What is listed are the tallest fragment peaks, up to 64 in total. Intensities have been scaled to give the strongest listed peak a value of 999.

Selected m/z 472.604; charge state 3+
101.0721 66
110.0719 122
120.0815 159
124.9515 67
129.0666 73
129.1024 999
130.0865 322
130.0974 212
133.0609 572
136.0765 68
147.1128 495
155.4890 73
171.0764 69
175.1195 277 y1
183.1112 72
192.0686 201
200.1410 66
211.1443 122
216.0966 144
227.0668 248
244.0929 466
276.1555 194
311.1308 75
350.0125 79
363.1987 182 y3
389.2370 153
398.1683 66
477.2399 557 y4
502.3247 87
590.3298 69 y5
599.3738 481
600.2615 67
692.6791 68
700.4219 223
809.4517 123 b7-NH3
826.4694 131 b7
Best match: KLRIEDALNSTR (prob. 90%)
Modifications: none
Calculated mass: 1414.7892 Da
Matched intensity: 18%
Bond coverage: 4 of 11
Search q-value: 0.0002
Protein match: Chaperonin GroEL (groEL, P28598)
Protein positions: 391-402
Protein's organism: Bacillus subtilis
Neutral mass: 1414.790 Da
Residues the ladder does not order: K1-A7, S10-T11

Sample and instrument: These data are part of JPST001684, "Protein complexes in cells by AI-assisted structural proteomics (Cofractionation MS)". Organism of origin: Bacillus subtilis subsp. subtilis str. 168. Protein digestion was performed with trypsin. MS/MS acquired on Q Exactive.